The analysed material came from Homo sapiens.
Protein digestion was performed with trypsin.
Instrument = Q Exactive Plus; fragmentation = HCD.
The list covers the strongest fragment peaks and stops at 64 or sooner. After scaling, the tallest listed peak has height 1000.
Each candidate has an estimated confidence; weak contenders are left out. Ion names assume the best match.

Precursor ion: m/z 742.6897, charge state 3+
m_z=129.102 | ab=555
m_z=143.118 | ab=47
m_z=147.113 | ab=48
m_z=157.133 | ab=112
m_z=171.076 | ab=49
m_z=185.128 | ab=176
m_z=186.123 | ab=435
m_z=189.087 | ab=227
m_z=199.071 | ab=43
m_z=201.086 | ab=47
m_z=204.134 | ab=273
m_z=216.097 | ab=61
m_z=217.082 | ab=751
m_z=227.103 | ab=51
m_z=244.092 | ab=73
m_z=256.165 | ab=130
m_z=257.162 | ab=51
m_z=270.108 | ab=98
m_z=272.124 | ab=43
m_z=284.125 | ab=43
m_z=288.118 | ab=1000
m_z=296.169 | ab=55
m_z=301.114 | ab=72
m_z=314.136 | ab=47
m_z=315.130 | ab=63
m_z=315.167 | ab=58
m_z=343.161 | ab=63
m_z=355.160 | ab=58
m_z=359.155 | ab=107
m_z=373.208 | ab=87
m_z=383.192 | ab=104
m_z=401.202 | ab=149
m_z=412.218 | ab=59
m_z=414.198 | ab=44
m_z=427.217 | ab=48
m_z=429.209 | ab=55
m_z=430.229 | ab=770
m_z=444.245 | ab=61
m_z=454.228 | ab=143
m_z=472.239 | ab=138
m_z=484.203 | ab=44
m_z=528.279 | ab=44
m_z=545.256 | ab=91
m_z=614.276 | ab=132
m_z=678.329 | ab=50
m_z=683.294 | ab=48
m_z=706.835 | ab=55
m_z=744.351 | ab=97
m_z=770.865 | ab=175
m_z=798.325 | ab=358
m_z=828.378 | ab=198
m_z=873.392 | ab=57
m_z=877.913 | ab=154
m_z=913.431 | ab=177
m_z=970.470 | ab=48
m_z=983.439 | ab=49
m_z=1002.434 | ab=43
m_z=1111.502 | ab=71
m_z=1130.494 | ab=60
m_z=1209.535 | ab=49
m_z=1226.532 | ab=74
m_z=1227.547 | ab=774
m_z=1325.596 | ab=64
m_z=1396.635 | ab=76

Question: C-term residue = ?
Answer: Lysine, K.

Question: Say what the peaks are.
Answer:
- 129.102: y1-H2O
- 147.113: y1
- 157.133: int AL-CO
- 185.128: int AL
- 186.123: y2-H2O
- 189.087: a2
- 199.071: b2-H2O
- 201.086: int EA
- 204.134: y2
- 216.097: int QD-CO
- 217.082: b2
- 227.103: int PE
- 244.092: int QD
- 256.165: int ALA
- 257.162: int AGK
- 270.108: b3-H2O
- 272.124: int VDG
- 284.125: int PEG
- 288.118: b3
- 301.114: int DGAG
- 315.130: int AQD
- 315.167: y3-H2O
- 343.161: int AVDG
- 355.160: int PGAE
- 373.208: a4
- 383.192: b4-H2O
- 401.202: b4
- 412.218: y4-H2O
- 430.229: y4
- 444.245: a5
- 454.228: b5-H2O
- 472.239: b5
- 484.203: int PGAEE
- 545.256: y5
- 614.276: y12(2+)
- 678.329: y13(2+)
- 706.835: y14(2+)
- 744.351: y7
- 770.865: y16(2+)
- 828.378: y17(2+)
- 873.392: y8
- 877.913: y18(2+)
- 913.431: y19(2+)
- 1002.434: y9
- 1130.494: y11
- 1209.535: y12-H2O
- 1227.547: y12

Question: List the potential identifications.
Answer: SEALAVDGAGKPGAEEAQDPEGK
How sure: near certain

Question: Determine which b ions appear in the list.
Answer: b2, b3, b4 and b5.